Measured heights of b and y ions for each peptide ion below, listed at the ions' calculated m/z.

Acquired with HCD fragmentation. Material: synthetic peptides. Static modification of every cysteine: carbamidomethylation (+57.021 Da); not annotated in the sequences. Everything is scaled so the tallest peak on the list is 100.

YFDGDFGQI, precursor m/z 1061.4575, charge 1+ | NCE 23
260.160	6 "y2+"
464.250	23 "y4+"
483.187	7 "b4+"
598.214	43 "b5+"
636.299	10 "y6+"
745.283	52 "b6+"
751.326	25 "y7+"
802.304	28 "b7+"
930.363	100 "b8+"

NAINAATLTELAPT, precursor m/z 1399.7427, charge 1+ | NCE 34
186.087	55 "b2+"
217.118	16 "y2+"
288.155	3 "y3+"
299.171	100 "b3+"
413.214	24 "b4+"
484.251	79 "b5+"
555.289	52 "b6+"
656.336	44 "b7+"
769.420	24 "b8+"
870.468	10 "b9+"
999.511	11 "b10+"
1112.595	5 "b11+"

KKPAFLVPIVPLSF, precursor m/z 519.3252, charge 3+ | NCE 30
129.102	10 "b2++"
166.086	100 "y1+"
253.118	50 "y2+"
257.197	3 "b2+"
343.223	3 "b6++"
392.758	6 "b7++"
441.284	14 "b8++"
463.255	23 "y4+"
497.826	19 "b9++"
547.360	23 "b10++"
562.324	3 "y5+"
572.355	3 "b5+"
595.887	11 "b11++"
652.429	5 "b12++"
685.440	13 "b6+"
772.460	6 "y7+"
784.508	21 "b7+"
881.561	7 "b8+"
994.645	9 "b9+"
1093.713	18 "b10+"

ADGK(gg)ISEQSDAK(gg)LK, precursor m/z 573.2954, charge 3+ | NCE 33
147.113	15 "y1+"
187.071	35 "b2+"
244.093	4 "b3+"
260.197	21 "y2+"
300.161	19 "b5++"
344.703	1 "y5++"
388.219	4 "y6++"
408.198	4 "b7++"
452.248	3 "y7++"
486.231	25 "b4+"
502.335	30 "y3+"
515.744	2 "b9++"
560.286	4 "y9++"
573.372	53 "y4+"
599.315	24 "b5+"
616.828	3 "y10++"
686.347	10 "b6+"
688.399	54 "y5+"
737.897	7 "y11++"
766.407	10 "y12++"
775.431	100 "y6+"
815.389	13 "b7+"
823.921	4 "y13++"
903.489	20 "y7+"
943.448	3 "b8+"
1032.532	9 "y8+"
1119.564	26 "y9+"
1232.648	11 "y10+"

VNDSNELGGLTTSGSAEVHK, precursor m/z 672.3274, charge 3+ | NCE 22
214.119	35 "b2+"
329.146	12 "b3+"
407.706	4 "y8++"
416.178	8 "b4+"
458.230	8 "y9++"
508.754	12 "y10++"
593.807	8 "y12++"
622.318	35 "y13++"
670.352	8 "y6+"
678.859	31 "y14++"
727.373	12 "y7+"
743.381	19 "y15++"
800.402	23 "y16++"
814.405	15 "y8+"
843.918	38 "y17++"
886.390	4 "b9+"
901.432	100 "y18++"
915.453	15 "y9+"
958.453	46 "y19++"
999.474	4 "b10+"
1016.501	8 "y10+"

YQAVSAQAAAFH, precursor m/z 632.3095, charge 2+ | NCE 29
156.077	19 "y1+"
292.129	100 "b2+"
303.145	18 "y2+"
358.180	3 "y7++"
363.166	68 "b3+"
374.182	17 "y3+"
445.219	14 "y4+"
462.235	6 "b4+"
516.257	13 "y5+"
549.267	1 "b5+"
550.778	2 "y11++"
644.315	8 "y6+"
715.352	13 "y7+"
802.384	49 "y8+"
901.453	24 "y9+"
972.490	59 "y10+"

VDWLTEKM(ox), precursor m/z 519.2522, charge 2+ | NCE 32
166.053	15 "y1+"
215.103	33 "b2+"
294.148	51 "y2+"
401.182	27 "b3+"
412.205	6 "y6++"
423.191	21 "y3+"
514.266	3 "b4+"
524.238	100 "y4+"
637.323	60 "y5+"
823.402	36 "y6+"
938.429	29 "y7+"

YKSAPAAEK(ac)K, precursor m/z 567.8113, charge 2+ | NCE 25
147.113	3 "y1+"
292.166	46 "b2+"
317.218	9 "y2+"
379.198	8 "b3+"
446.261	4 "y3+"
450.235	19 "b4+"
486.280	17 "y9++"
517.298	4 "y4+"
588.335	1 "y5+"
685.388	57 "y6+"
756.425	13 "y7+"
818.404	3 "b8+"
843.457	100 "y8+"
988.510	4 "b9+"

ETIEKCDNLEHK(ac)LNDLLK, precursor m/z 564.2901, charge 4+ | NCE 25
147.113	14 "y1+"
187.144	3 "y3++"
231.098	6 "b2+"
260.197	7 "y2+"
373.281	6 "y3+"
488.308	7 "y4+"
511.803	13 "y8++"
551.947	6 "y13+++"
576.325	30 "y9++"
594.645	81 "y14+++"
602.351	12 "y5+"
632.867	34 "y10++"
637.660	100 "y15+++"
675.354	74 "y16+++"
689.888	22 "y11++"
709.037	17 "y17+++"
715.435	12 "y6+"
747.402	13 "y12++"
761.350	3 "b6+"
826.901	2 "b13++"
827.417	17 "y13++"
885.540	6 "y7+"
891.464	3 "y14++"
1022.599	2 "y8+"

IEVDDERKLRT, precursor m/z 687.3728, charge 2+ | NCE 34
243.134	50 "b2+"
276.167	5 "y2+"
337.227	20 "y5++"
389.251	5 "y3+"
401.748	100 "y6++"
459.262	55 "y7++"
516.775	5 "y8++"
517.346	10 "y4+"
566.309	50 "y9++"
627.844	35 "b10++"
630.831	10 "y10++"